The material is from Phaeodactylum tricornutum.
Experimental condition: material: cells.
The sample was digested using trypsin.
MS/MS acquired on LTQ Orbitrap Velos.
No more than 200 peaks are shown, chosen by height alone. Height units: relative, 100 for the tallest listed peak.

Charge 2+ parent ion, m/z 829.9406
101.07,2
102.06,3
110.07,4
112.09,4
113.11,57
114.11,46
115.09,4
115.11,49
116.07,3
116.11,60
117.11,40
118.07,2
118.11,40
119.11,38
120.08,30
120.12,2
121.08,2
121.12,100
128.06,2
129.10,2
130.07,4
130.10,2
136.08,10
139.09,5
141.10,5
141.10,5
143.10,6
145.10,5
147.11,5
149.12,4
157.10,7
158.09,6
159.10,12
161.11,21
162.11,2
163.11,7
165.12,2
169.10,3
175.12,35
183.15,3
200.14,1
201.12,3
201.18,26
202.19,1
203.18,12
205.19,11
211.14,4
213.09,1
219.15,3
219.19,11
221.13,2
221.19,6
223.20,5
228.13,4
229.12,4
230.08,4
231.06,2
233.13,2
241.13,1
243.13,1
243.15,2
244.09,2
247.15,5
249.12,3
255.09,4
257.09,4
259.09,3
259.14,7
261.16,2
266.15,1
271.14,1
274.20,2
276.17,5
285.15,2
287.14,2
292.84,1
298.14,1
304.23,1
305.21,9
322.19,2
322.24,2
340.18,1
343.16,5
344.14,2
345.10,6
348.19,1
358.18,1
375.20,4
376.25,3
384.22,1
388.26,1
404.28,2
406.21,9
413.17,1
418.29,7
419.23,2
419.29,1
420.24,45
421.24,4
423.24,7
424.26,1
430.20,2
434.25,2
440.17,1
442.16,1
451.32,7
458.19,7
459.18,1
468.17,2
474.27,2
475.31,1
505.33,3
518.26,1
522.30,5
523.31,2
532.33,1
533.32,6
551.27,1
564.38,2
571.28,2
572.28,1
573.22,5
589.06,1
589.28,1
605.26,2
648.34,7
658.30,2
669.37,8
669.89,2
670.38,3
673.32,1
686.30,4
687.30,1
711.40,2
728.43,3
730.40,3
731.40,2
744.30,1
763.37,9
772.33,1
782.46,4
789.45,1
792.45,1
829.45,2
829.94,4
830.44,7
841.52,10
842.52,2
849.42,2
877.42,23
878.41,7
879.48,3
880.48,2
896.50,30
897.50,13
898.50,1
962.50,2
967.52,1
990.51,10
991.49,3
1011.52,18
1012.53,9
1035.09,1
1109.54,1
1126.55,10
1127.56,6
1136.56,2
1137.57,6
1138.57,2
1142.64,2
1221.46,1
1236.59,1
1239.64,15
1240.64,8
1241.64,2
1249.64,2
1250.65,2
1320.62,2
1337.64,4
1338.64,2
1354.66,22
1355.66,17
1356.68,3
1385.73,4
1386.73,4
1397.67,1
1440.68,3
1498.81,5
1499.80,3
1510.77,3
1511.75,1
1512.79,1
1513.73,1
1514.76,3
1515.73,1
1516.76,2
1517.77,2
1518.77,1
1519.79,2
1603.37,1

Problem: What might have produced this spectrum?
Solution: {"(itraq8)-DIDDNIFVFTR": "high, 99%"}

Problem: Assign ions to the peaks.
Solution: 175.12 y1, 276.17 y2, 423.24 y3, 522.30 y4, 669.37 y5, 782.46 y6, 896.50 y7, 1011.52 y8, 1126.55 y9, 1239.64 y10, 420.24 b1, 533.32 b2, 648.34 b3, 763.37 b4, 877.42 b5, 990.51 b6, 1137.57 b7, 158.09 y1-NH3, 259.14 y2-NH3, 406.21 y3-NH3, 879.48 y7-NH3, 1109.54 y9-NH3, 505.33 a2, 829.94 precursor²⁺, 200.14 int. NI-CO, 201.12 int. ID-CO, 219.15 int. FV-CO, 221.13 int. FT-CO, 228.13 int. NI, 229.12 int. ID, 230.08 int. DN, 231.06 int. DD, 247.15 int. FV, 249.12 int. FT, 261.16 int. IF, 343.16 int. DNI, 344.14 int. IDD, 345.10 int. DDN, 348.19 int. VFT, 375.20 int. NIF, 458.19 int. IDDN, 474.27 int. NIFV, 112.09 immonium R-NH3, 113.11 reporter, 114.11 reporter, 115.11 reporter, 116.11 reporter, 117.11 reporter, 118.11 reporter, 119.11 reporter, 120.12 reporter, 121.12 reporter, 421.24 b1 isotope, 523.31 y4 isotope, 830.44 precursor²⁺ isotope, 880.48 y7-NH3 isotope, 897.50 y7 isotope, 898.50 y7 2nd isotope, 1012.53 y8 isotope, 1127.56 y9 isotope, 1138.57 b7 isotope, 1240.64 y10 isotope, 1241.64 y10 2nd isotope